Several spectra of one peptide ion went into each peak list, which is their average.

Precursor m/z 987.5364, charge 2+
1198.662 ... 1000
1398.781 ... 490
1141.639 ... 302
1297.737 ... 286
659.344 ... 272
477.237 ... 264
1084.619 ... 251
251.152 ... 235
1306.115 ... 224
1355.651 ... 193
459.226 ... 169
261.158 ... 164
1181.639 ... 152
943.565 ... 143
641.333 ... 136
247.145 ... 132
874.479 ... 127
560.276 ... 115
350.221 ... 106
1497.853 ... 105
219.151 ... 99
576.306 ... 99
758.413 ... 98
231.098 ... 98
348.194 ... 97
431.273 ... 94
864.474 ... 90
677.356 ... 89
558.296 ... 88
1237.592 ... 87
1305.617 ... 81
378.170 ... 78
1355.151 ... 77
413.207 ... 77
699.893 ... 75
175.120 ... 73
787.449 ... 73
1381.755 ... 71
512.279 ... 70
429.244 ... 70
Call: VFTEVTVGGPLSNNKGINK
P(correct): 0.99
Chemical formula: C87H144N24O28 | Theoretical neutral mass: 1973.0582 Da | Matched intensity: 74% | Backbone bonds with an ion: 11 of 18 | From protein: Pyruvate kinase II (pykA, P21599) | Location: 146-164 | Order not fixed by the main ion series: V1-F2, P10-L11, N13-I17, N18-K19
Labelled peaks: {"y2": 261.158, "y7": 787.449, "y8": 874.479, "y10": 1084.619, "y11": 1141.639, "y12": 1198.662, "y13": 1297.737, "y14": 1398.781, "y14^2+": 699.893, "y15": 1497.853, "y17^2+": 864.474, "b2": 247.145, "b3": 348.194, "b4": 477.237, "b5": 576.306, "b6": 677.356, "y12-17": 1181.639, "y14-17": 1381.755, "b4-18": 459.226, "b5-18": 558.296, "b6-18": 659.344, "b7-18": 758.413, "a2": 219.151, "internal-TE": 231.098, "internal-FTE": 378.170, "internal-EVTV": 429.244}

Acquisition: Biological source: Escherichia coli. Peptides were fragmented with HCD.